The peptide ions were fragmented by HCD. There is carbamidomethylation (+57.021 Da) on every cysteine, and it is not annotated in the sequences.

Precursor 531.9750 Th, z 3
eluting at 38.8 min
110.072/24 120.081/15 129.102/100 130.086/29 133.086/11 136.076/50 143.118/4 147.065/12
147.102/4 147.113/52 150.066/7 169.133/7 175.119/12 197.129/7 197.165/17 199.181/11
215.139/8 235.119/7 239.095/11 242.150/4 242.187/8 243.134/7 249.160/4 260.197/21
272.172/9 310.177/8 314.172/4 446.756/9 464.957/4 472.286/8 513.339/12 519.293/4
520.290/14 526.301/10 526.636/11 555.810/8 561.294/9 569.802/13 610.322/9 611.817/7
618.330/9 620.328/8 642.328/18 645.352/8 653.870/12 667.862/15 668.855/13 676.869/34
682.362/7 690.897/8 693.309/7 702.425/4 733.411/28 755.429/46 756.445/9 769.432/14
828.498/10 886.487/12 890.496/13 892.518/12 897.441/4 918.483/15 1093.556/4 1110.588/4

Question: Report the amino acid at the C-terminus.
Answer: That is lysine (K).

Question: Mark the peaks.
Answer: y1 +K = 147.113, y2 +I = 260.197, y5 +GPV = 513.339, y7 +NQ = 755.429, y8++ +H = 446.756, y9++ +F = 520.290, y10 +A = 1110.588, y10++ = 555.810, y11++ +E = 620.328, y12++ +L = 676.869, y13++ +L = 733.411, b2 +KL = 242.187, b6 = 702.425, b10++ = 569.802, b11++ +P = 618.330, b12++ +V = 667.862, y1-H2O = 129.102, y1-NH3 = 130.086, y11-NH3++ = 611.817, b3-H2O++ = 169.133, b10-NH3++ = 561.294, precursor-NH3+++ = 526.301, int. PV = 197.129, int. LE-CO = 215.139, int. LE = 243.134, int. LEA = 314.172, imm. H = 110.072, imm. F = 120.081, precursor-NH3+++ 13C = 526.636

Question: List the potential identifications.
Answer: KLLEAFHNQGPVIK
P(correct): 0.99

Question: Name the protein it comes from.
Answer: Small ribosomal subunit protein uS7m (MRPS7, Q9Y2R9), residues 208 to 221.